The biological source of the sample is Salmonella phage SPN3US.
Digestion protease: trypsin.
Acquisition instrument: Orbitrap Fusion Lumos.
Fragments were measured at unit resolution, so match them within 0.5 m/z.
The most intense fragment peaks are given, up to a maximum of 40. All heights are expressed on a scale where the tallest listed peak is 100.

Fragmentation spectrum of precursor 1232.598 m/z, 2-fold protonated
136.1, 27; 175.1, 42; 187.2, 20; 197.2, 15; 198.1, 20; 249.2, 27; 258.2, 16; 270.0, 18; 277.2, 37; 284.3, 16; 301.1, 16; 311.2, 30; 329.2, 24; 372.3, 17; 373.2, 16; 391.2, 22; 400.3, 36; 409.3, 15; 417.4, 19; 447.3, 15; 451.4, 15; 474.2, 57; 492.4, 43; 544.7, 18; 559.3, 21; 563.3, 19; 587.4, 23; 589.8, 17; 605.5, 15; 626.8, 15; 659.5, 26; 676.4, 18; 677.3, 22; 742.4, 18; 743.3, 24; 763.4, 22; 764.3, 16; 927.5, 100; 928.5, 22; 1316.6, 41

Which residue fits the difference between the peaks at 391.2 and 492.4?
That is a gap of 101.2, so it matches threonine (T) (residue mass 101.0).

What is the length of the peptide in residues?
21 residues in total.

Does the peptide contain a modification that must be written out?
Nope.

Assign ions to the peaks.
175.1 = y1 +R, 417.4 = y3 +LE, 659.5 = y5 +LE, 927.5 = y8 +PGN, 1316.6 = y11 +PEY, 277.2 = b2 +YI, 391.2 = b3 +N, 492.4 = b4 +T, 605.5 = b5 +I, 676.4 = b6 +A, 400.3 = y3-NH3, 474.2 = b4-H2O, 587.4 = b5-H2O, 249.2 = a2, 928.5 = y8 13C

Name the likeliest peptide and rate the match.
YINTIAVEDEPEYPGNLELER (prob. 0.99)

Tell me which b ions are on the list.
b2, b3, b4, b5 and b6.

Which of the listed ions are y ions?
y1, y3, y5, y8 and y11.

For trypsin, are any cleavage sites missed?
Missed cleavages: none.

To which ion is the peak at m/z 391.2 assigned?
That peak, m/z 391.2, is b3: the first 3 residues (YIN), charge 1+.